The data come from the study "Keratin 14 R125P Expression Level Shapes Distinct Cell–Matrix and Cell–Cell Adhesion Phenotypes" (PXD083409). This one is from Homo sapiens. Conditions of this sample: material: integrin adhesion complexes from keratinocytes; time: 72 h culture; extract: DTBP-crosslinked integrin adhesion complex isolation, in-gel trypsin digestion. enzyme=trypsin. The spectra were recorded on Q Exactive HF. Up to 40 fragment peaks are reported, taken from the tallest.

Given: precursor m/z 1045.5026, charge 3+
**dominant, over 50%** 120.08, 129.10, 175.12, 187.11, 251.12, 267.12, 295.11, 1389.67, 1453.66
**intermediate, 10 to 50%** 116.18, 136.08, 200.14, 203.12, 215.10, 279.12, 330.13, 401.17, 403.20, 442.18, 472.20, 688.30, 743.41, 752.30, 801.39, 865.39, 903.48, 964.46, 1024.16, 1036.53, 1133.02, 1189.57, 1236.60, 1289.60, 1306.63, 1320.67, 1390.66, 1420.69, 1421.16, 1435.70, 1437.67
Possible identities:
1) DVDAAYM(+15.99)NKVELEAKVDALM(+15.99)DEINFMK (0.25)
2) DVDAAYMNKVELEAKVDALM(+15.99)DEINFM(+15.99)K (0.25)
3) DVDAAYM(+15.99)NKVELEAKVDALMDEINFM(+15.99)K (0.10)
4) something unlisted (0.40)
Positional isomers that this scan does not fully resolve.
Precursor neutral mass: 3133.486 Da
Interpreted peaks (first sequence): 120.08 F immonium | 129.10 y1-H2O | 136.08 Y immonium | 187.11 a2 | 215.10 b2 | 330.13 b3 | 401.17 b4 | 472.20 b5 | 1024.16 prec-CH4SO^3 | 1289.60 b23-H2O^2